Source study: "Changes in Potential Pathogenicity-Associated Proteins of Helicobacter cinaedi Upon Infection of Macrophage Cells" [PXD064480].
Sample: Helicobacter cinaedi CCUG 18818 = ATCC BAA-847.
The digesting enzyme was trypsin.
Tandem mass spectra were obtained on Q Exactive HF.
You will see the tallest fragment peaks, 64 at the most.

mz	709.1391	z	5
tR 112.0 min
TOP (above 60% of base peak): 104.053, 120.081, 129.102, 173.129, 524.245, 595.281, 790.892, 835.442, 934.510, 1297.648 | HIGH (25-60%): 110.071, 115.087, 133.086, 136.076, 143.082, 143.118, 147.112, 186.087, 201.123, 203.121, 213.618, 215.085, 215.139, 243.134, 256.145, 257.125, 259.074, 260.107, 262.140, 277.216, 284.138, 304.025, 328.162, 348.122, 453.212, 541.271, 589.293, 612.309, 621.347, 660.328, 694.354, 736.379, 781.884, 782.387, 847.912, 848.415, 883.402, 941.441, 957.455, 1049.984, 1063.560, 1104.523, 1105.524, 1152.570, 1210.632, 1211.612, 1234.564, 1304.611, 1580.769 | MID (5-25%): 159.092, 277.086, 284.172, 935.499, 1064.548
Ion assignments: 147.112 -> y1 +K | 284.172 -> y2 +H | 621.347 -> y5 +SHL | 736.379 -> y6 +D | 835.442 -> y7 +V | 934.510 -> y8 +V | 1063.560 -> y9 +E | 1210.632 -> y10 +F | 1297.648 -> y11 +S | 1580.769 -> y13 +PW | 790.892 -> y13++ | 848.415 -> y14++ +N[Deamidated] | 957.455 -> y16++ +SM | 1049.984 -> y18++ +NA | 143.082 -> b2 +AA | 257.125 -> b3 +N | 328.162 -> b4 +A | 541.271 -> b7 +GGV | 612.309 -> b8 +A | 129.102 -> y1-H2O | 781.884 -> y13-H2O++ | 782.387 -> y13-NH3++ | 1105.524 -> y19-NH3++ | 524.245 -> b7-NH3 | 595.281 -> b8-NH3 | 694.354 -> b9-NH3 | 115.087 -> a2 | 186.087 -> internal-AN | 215.139 -> internal-LE-CO | 243.134 -> internal-LE | 256.145 -> internal-PW-CO | 259.074 -> internal-EM[Oxidation]-H2O | 277.086 -> internal-EM[Oxidation] | 284.138 -> internal-PW | 348.122 -> internal-EM[Oxidation]A | 453.212 -> internal-DSHL | 104.053 -> imm. M | 110.071 -> imm. H | 120.081 -> imm. F | 159.092 -> imm. W
Candidate: AANAGGVAVSGLEM[Oxidation]AQNASMN[Deamidated]PWSFEVVDSHLHK (uncertain, 40%) or AANAGGVAVSGLEM[Oxidation]AQNASMNPWSFEVVDSHLHK isolated at M+1 (outside chance, 25%) or AANAGGVAVSGLEMAQNASM[Oxidation]NPWSFEVVDSHLHK isolated at M+1 (outside chance, 20%) or AANAGGVAVSGLEM[Oxidation]AQN[Deamidated]ASMNPWSFEVVDSHLHK (outside chance, 5%)
Source protein: Glutamate dehydrogenase (gdhA, A0AAI8MPV1) | Residues: 373-406 | Taxon: Helicobacter cinaedi | Neutral mass: 3540.659 Da